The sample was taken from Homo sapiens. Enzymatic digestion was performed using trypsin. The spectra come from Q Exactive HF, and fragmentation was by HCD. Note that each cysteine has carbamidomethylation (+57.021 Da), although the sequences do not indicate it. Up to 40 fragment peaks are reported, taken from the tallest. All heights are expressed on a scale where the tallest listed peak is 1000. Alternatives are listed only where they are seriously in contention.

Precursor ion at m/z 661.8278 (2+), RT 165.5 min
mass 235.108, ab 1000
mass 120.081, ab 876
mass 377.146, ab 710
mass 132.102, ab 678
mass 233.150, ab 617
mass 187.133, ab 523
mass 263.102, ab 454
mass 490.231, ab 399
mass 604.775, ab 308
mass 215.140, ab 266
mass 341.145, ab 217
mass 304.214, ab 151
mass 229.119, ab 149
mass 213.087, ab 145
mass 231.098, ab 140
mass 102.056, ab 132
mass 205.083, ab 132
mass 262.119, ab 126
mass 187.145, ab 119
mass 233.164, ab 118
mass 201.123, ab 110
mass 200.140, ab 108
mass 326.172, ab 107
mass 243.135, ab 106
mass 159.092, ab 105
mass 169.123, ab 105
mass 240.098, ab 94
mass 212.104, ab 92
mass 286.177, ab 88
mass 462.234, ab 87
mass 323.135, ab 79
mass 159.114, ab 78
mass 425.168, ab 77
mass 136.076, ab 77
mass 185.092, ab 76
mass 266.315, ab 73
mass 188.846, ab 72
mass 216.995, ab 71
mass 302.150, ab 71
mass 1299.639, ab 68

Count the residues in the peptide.
A total of 11 residues.

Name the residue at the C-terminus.
It is leucine or isoleucine (L/I).

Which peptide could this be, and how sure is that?
DFNLLEQTETL
Conf.: firm, 99%

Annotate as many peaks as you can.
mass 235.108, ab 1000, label a2
mass 120.081, ab 876, label F immonium
mass 377.146, ab 710, label b3
mass 132.102, ab 678, label y1
mass 233.150, ab 617, label y2
mass 187.133, ab 523, label ?
mass 263.102, ab 454, label b2
mass 490.231, ab 399, label b4
mass 604.775, ab 308, label ?
mass 215.140, ab 266, label y2-H2O
mass 341.145, ab 217, label ?
mass 304.214, ab 151, label ?
mass 229.119, ab 149, label ?
mass 213.087, ab 145, label int TE-H2O
mass 231.098, ab 140, label int TE
mass 102.056, ab 132, label E immonium
mass 205.083, ab 132, label ?
mass 262.119, ab 126, label int FN
mass 187.145, ab 119, label ?
mass 233.164, ab 118, label ?
mass 201.123, ab 110, label ?
mass 200.140, ab 108, label ?
mass 326.172, ab 107, label ?
mass 243.135, ab 106, label int LE
mass 159.092, ab 105, label ?
mass 169.123, ab 105, label ?
mass 240.098, ab 94, label ?
mass 212.104, ab 92, label ?
mass 286.177, ab 88, label ?
mass 462.234, ab 87, label a4
mass 323.135, ab 79, label ?
mass 159.114, ab 78, label ?
mass 425.168, ab 77, label ?
mass 136.076, ab 77, label ?
mass 185.092, ab 76, label ?
mass 266.315, ab 73, label ?
mass 188.846, ab 72, label ?
mass 216.995, ab 71, label ?
mass 302.150, ab 71, label ?
mass 1299.639, ab 68, label ?

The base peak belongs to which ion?
The annotation at m/z 235.108 is a2, which stands for the first 2 residues (DF), charge 1+, minus CO.

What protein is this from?
Laminin subunit alpha-4 (LAMA4, Q16363), residues 1211 to 1221.